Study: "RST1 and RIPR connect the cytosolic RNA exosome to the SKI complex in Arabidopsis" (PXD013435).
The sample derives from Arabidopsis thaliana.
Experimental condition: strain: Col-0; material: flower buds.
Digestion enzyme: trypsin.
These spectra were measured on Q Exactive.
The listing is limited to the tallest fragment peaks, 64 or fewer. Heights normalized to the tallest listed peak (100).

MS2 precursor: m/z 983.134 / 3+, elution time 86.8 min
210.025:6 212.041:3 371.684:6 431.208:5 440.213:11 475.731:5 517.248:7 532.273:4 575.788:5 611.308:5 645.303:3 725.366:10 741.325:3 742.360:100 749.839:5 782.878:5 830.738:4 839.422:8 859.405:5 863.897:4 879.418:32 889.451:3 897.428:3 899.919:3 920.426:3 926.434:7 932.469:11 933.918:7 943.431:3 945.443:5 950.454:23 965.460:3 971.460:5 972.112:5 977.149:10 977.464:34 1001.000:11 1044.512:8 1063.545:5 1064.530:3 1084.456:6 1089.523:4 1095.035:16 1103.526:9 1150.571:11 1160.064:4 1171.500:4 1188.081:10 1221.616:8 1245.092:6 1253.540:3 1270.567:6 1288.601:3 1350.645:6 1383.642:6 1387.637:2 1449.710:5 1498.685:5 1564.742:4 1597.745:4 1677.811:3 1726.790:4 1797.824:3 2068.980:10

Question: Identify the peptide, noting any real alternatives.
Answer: LGSNSNGETSHSVIDVEASLAHPQGGGGNR (almost certain, 99%)

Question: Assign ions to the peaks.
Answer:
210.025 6 ?
212.041 3 ?
371.684 6 y8 2+
431.208 5 ?
440.213 11 y9 2+
475.731 5 y10 2+
517.248 7 y6
532.273 4 y11 2+
575.788 5 y12 2+
611.308 5 y13 2+
645.303 3 y7
725.366 10 y15 2+
741.325 3 b8-H2O
742.360 100 y8
749.839 5 b15 2+
782.878 5 y16 2+
830.738 4 ?
839.422 8 y17 2+
859.405 5 ?
863.897 4 b17 2+
879.418 32 y9
889.451 3 ?
897.428 3 y27 3+
899.919 3 ?
920.426 3 ?
926.434 7 y28 3+
932.469 11 y19 2+
933.918 7 b19-H2O 2+
943.431 3 ?
945.443 5 y29 3+
950.454 23 y10
965.460 3 ?
971.460 5 ?
972.112 5 ?
977.149 10 ?
977.464 34 precursor-NH3 3+
1001.000 11 y20 2+
1044.512 8 y21 2+
1063.545 5 y11
1064.530 3 ?
1084.456 6 b11
1089.523 4 ?
1095.035 16 y22 2+
1103.526 9 b22 2+
1150.571 11 y12
1160.064 4 ?
1171.500 4 b12
1188.081 10 y24 2+
1221.616 8 y13
1245.092 6 y25 2+
1253.540 3 b13-NH3
1270.567 6 b13
1288.601 3 y26 2+
1350.645 6 y14
1383.642 6 b14
1387.637 2 ?
1449.710 5 y15
1498.685 5 b15
1564.742 4 y16
1597.745 4 b16
1677.811 3 y17
1726.790 4 b17
1797.824 3 b18
2068.980 10 b21